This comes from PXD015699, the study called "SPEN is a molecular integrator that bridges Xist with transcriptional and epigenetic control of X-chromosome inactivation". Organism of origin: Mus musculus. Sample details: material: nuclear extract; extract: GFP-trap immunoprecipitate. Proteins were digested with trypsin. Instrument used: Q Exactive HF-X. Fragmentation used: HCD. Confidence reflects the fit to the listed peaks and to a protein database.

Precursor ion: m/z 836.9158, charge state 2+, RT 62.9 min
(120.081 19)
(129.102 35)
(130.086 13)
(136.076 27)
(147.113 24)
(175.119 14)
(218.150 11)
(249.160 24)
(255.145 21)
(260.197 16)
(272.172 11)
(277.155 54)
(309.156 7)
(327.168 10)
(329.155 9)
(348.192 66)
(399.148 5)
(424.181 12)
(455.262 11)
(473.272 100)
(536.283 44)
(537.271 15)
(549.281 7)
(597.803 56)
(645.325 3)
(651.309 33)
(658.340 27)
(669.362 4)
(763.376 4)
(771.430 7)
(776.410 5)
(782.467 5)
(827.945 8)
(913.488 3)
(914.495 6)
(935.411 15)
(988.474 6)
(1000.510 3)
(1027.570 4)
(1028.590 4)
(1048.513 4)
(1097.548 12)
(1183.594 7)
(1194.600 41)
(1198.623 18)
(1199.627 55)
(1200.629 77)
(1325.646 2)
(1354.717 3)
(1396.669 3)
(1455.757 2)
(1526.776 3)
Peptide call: LYAMPPNDIPEGDIK - 99%
Chemical formula: C75H117N17O24S
Calculated monoisotopic mass: 1671.8178 Da
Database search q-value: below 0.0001
Protein: Steroid hormone receptor ERR2 (Esrrb, Q61539)
Position in protein: 224-238
Neutral mass: 1671.817 Da
Order not shown by the fragments: L1-Y2, P6-D8, P10-D13
Annotated peaks: y1 = 147.113 | y2 = 260.197 | y6 = 658.340 | y7 = 771.430 | y10 = 1097.548 | y10++ = 549.281 | y11 = 1194.600 | y11++ = 597.803 | y12 = 1325.646 | y13 = 1396.669 | b2 = 277.155 | b3 = 348.192 | y1-H2O = 129.102 | y1-NH3 = 130.086 | a2 = 249.160 | internal PPN = 309.156 | internal PEGD = 399.148 | internal PPND = 424.181 | internal PPNDI = 537.271 | immonium Y = 136.076
Looks chimeric with: RGDINLLMLGDPGTAK, 2+, precursor 835.95. Ions: y2 = 218.150 | b3 = 329.155 | y5 = 473.272 | y7 = 645.325 | b8 = 913.488 | b11 = 1198.623